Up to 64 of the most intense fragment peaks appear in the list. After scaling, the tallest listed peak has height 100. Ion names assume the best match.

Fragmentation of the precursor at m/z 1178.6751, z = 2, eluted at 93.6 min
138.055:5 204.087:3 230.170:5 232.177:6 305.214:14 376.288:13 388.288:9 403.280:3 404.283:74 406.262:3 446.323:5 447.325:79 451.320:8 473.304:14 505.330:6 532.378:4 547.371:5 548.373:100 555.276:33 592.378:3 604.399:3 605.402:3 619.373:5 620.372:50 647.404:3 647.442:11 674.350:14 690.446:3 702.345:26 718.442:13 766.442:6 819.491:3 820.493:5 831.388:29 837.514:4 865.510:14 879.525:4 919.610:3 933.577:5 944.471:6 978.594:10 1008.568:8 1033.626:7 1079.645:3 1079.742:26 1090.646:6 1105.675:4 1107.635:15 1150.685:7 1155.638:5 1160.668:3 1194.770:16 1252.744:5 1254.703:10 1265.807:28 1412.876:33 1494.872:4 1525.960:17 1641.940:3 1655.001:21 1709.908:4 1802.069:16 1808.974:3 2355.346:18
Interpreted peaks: 305.214 cleaved tag, 376.288 a_1, 404.283 b_1, 451.320 y_1, 532.378 int K[TMTpro]V, 548.373 y_2, 555.276 b_2, 619.373 int ADK[TMTpro], 647.404 int DK[TMTpro]V, 647.442 y_3, 674.350 a_3, 702.345 b_3, 718.442 int ADK[TMTpro]V, 766.442 int FADK[TMTpro], 819.491 y_9-NH3 2+, 831.388 b_4, 944.471 b_5, 1079.742 y_4, 1194.770 y_5, 1265.807 y_6, 1412.876 y_7, 1525.960 y_8, 1655.001 y_9, 1709.908 b_9, 1802.069 y_10, 1808.974 b_10
Candidate sequences:
#1 [TMTpro]-VC[Trioxidation]FELFADK[TMTpro]VPK[TMTpro]: 0.90
Modified residues: a TMTpro tag on the N-terminus, trioxidation on C2, a TMTpro tag on K9 and a TMTpro tag on K12 | Precursor mass error: +1.1 ppm | Matched intensity: 60% | Bonds covered: 11 of 11 | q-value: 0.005 | Measured neutral mass: 2355.336 Da

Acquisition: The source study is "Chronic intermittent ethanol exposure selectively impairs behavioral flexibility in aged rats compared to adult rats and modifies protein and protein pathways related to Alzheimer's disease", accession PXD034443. The specimen is from Rattus norvegicus. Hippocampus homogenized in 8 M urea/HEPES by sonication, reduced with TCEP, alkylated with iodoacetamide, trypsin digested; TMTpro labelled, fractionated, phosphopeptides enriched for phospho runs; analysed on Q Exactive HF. Sample conditions: material: hippocampus; time: aged (70 weeks old at start); tmt mix: ethanol gavage and water gavage rats; fraction: 11. The peptides result from digestion with trypsin. Analysis was carried out on Q Exactive HF.